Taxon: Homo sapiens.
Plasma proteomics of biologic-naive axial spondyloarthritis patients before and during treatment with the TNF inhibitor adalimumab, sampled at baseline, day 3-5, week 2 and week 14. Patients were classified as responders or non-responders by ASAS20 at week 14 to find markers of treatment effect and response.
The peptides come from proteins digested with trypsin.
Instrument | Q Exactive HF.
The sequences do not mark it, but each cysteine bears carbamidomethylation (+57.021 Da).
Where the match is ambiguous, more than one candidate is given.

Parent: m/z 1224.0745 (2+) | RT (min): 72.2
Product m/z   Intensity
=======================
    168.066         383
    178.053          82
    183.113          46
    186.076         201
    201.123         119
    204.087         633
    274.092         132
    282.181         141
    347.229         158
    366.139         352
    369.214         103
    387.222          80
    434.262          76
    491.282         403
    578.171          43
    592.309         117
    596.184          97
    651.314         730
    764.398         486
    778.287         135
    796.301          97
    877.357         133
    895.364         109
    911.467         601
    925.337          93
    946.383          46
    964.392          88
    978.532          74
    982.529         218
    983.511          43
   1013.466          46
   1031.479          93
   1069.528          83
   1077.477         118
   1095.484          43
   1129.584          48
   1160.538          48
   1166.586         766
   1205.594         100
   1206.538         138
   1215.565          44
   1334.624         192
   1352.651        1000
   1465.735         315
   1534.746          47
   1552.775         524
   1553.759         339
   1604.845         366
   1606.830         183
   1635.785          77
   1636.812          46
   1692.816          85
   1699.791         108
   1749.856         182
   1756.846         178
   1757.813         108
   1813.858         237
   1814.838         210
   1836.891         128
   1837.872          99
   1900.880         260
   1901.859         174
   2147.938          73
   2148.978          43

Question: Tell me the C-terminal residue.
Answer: Lysine, i.e. K.

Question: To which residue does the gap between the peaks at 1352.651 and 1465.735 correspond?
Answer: Gap of 113.084 observed, consistent with residue mass 113.084 for leucine or isoleucine (L/I).

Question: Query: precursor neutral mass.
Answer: The m/z less the proton mass (1.00728), all multiplied by 2, is 2446.134 Da.

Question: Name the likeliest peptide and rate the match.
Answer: VTVSCSGGM(ox)SLEGPSAFLCGSSLK
ID confidence: 90%
Not ruled out: none found

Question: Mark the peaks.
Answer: b2-H2O = 183.113, b2 = 201.123, b3-H2O = 282.181, y3 = 347.229, b4-H2O = 369.214, b4 = 387.222, y4 = 434.262, y5 = 491.282, y6 = 651.314, y7 = 764.398, b9-H2O = 877.357, b9 = 895.364, y8 = 911.467, b10-H2O = 964.392, b11-CH4SO = 1031.479, y10 = 1069.528, b11-H2O = 1077.477, b11 = 1095.484, y11 = 1166.586, y12-H2O = 1205.594, p-NH3^2 = 1215.565, y13 = 1352.651, y14 = 1465.735, y15-H2O = 1534.746, y15 = 1552.775, y17-CH4SO = 1692.816, y16 = 1699.791, y18-CH4SO = 1749.856, y18 = 1813.858, y19-CH4SO = 1836.891, y19 = 1900.880, y21 = 2147.938

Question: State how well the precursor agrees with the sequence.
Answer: Against the calculated m/z of 1224.0662, the error is +6.8 ppm.

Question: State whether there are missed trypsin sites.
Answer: It has none.